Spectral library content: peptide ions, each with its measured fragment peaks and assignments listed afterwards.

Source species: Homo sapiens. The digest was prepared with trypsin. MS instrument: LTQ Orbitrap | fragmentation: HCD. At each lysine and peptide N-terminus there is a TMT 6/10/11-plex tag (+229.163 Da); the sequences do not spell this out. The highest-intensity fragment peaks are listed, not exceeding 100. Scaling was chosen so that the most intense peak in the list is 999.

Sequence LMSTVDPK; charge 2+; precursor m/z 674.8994
110.071 / 50
120.081 / 32
158.137 / 11
171.112 / 11
171.403 / 13
173.150 / 34
175.119 / 34
175.156 / 36
176.159 / 37
186.153 / 19
188.160 / 57
229.166 / 31
229.187 / 12
230.170 / 790 [tag ion]
248.181 / 45
313.244 / 14
315.204 / 16
315.260 / 131 [a1]
316.203 / 31
318.213 / 25
319.209 / 32
330.271 / 19
336.764 / 13
343.254 / 215 [b1]
350.760 / 22
359.213 / 26
375.273 / 10
376.245 / 13
376.276 / 225 [y1]
430.768 / 12
433.299 / 18
435.814 / 18
446.300 / 29 [a2]
449.811 / 44
455.317 / 12 [y2-H2O]
460.280 / 26
463.308 / 23
472.326 / 39
473.294 / 20
473.329 / 999 [y2]
474.295 / 104 [b2]
484.339 / 12
484.843 / 12
487.270 / 24
487.312 / 15
488.275 / 48
498.328 / 11
505.317 / 50
518.296 / 11
533.333 / 27 [a3]
533.872 / 38
546.384 / 14
547.872 / 34
560.362 / 57
561.325 / 74 [b3]
576.358 / 33
588.358 / 33 [y3]
618.349 / 16
626.451 / 10
634.378 / 27 [a4]
644.361 / 42 [b4-H2O]
646.361 / 35
657.415 / 26
662.374 / 93 [b4]
700.512 / 12
712.420 / 23
733.448 / 22 [a5]
743.433 / 12 [b5-H2O]
761.445 / 47 [b5]
788.477 / 16 [y5]
804.485 / 19
858.461 / 18 [b6-H2O]
875.491 / 24
876.469 / 363 [b6]
1006.545 / 24 [y7]
1176.665 / 11
1190.557 / 20
1191.683 / 35
P(correct): 0.99

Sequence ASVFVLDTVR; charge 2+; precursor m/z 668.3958
110.071 / 130
112.087 / 89 [R-NH3 immonium]
113.071 / 25
115.087 / 53
116.071 / 126
120.081 / 296 [F immonium]
133.097 / 35
136.076 / 53
142.098 / 68
157.108 / 29 [y1-H2O]
158.093 / 197 [y1-NH3]
173.129 / 198 [TV-CO internal]
173.150 / 55
175.119 / 999 [y1]
175.156 / 68
185.165 / 31 [VL-CO internal]
186.153 / 50
187.108 / 37 [SV internal]
188.160 / 124
201.124 / 148 [TV internal]
213.160 / 27 [VL internal]
217.082 / 43 [DT internal]
219.149 / 79 [VF-CO internal]
229.119 / 76 [LD internal]
229.167 / 30
230.170 / 955 [tag ion]
247.144 / 104 [VF internal]
248.181 / 81
257.161 / 130 [y2-NH3]
263.682 / 131
270.145 / 29
273.213 / 256 [a1]
274.188 / 144 [y2]
296.172 / 39
298.140 / 31
301.187 / 25
301.208 / 301 [b1]
301.244 / 35
312.155 / 53 [LDT-H2O internal]
314.182 / 28
328.187 / 33 [VLD internal]
329.240 / 56
330.167 / 42 [LDT internal]
331.209 / 166
334.176 / 104 [SVF internal]
340.199 / 25
353.708 / 32
357.226 / 63 [y3-H2O]
358.207 / 71 [y3-NH3]
360.245 / 87 [a2]
367.226 / 45
370.230 / 32 [b2-H2O]
375.236 / 988 [y3]
376.273 / 95
388.240 / 402 [b2]
405.214 / 28
411.224 / 32
433.245 / 44 [SVFV internal]
441.266 / 34
457.297 / 25
459.313 / 202 [a3]
468.780 / 52
469.297 / 44 [b3-H2O]
473.236 / 68 [y4-NH3]
475.256 / 34 [FVLD internal]
487.308 / 449 [b3]
490.264 / 74 [y4]
526.354 / 57
532.338 / 34
533.304 / 81
554.348 / 55
564.314 / 37
586.321 / 33 [y5-NH3]
603.348 / 60 [y5]
606.383 / 93 [a4]
633.372 / 41
634.377 / 943 [b4]
646.384 / 41
659.388 / 32 [p-H2O++]
692.379 / 60
702.414 / 89 [y6]
705.447 / 81 [a5]
733.445 / 563 [b5]
793.385 / 45
846.530 / 135 [b6]
849.484 / 162 [y7]
892.456 / 41
948.550 / 72 [y8]
961.556 / 407 [b7]
1018.585 / 35
1035.584 / 189 [y9]
1044.594 / 60 [b8-H2O]
1062.603 / 61 [b8]
1106.623 / 130
1134.635 / 42
1136.647 / 25
1160.643 / 57
1161.643 / 81
1177.658 / 215
1178.660 / 506
P(correct): 0.99